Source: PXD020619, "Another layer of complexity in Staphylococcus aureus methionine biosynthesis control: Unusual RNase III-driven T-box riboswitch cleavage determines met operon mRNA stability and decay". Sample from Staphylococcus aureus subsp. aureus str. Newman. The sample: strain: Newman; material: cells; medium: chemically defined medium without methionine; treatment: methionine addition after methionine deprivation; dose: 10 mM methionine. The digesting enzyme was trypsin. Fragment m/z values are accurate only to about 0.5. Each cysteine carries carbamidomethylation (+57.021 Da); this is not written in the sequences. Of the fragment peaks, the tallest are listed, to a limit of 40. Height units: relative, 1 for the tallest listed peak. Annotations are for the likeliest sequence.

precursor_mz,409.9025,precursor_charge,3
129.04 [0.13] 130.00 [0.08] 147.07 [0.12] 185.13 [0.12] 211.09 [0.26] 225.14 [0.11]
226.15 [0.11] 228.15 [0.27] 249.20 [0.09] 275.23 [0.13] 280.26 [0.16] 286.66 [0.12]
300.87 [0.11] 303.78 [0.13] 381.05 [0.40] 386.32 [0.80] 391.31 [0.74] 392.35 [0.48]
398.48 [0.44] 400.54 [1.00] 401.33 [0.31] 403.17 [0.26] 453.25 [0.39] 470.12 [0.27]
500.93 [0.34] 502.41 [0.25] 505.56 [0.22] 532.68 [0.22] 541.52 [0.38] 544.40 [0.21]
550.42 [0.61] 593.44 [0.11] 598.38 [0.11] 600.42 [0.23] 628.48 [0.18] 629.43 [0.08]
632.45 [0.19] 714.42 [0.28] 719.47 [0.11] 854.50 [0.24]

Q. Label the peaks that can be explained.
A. 386.32 y4, 453.25 b4, 541.52 b10++, 500.93 y9++, 714.42 b6, 228.15 b2, 211.09 b2-NH3, 600.42 b5, 628.48 y6, 147.07 y1, 300.87 b5++, 629.43 y6 iso1

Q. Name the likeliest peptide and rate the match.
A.
  ARPQFNKPAAK - confident, 99%

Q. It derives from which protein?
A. Fibrinogen-binding protein (fib, A6QG59), residues 90 to 100.

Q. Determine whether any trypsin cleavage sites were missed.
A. It has none.

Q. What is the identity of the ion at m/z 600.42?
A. Peak m/z 600.42 -> b5: the first 5 residues (ARPQF), charge 1+.

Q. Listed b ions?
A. b2, b4, b5, b6 and b10.